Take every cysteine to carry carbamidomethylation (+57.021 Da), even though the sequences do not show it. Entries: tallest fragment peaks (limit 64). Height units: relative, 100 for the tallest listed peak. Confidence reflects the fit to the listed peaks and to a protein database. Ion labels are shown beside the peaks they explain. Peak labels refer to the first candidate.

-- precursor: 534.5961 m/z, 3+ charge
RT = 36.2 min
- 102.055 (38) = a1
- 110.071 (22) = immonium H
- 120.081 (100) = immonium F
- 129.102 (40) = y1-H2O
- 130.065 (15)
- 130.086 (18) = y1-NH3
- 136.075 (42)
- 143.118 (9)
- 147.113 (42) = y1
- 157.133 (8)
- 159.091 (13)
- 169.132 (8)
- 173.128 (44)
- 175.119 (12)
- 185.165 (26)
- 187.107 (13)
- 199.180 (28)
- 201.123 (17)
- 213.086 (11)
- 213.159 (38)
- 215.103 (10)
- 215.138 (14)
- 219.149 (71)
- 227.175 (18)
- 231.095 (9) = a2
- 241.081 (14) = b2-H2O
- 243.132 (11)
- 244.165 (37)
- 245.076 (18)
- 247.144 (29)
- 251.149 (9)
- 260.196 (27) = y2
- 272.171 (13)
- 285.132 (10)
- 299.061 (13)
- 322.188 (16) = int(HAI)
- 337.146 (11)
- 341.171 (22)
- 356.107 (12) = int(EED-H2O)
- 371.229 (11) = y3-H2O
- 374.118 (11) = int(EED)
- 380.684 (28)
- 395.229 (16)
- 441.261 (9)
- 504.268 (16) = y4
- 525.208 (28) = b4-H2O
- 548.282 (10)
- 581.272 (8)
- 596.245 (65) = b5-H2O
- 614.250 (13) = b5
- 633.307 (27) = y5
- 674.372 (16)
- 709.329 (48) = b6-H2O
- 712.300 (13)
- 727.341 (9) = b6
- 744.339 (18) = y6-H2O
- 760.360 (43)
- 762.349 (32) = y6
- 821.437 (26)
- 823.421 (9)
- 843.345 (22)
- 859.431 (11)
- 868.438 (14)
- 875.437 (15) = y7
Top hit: EEFHAILEEDELK, almost certain, 99%
Modified residues: none; Calculated mass: 1600.7621 Da; Error: +2.7 ppm; Intensity explained: 44%; Backbone bonds with an ion: 7 of 12; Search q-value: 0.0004; From protein: ADP-ribosylation factor 3 (ARF3, P40940); Organism: Arabidopsis thaliana; Observed mass: 1600.766 Da; Residues the ladder does not order: E1-A5, D10-E11

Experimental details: Biological source: Arabidopsis thaliana. The sample: material: anthers; time: flower stage 12-15; genotype: wild type; extract: anti-FLAG immunoprecipitation. The peptides come from proteins digested with trypsin. Acquisition: HCD on LTQ.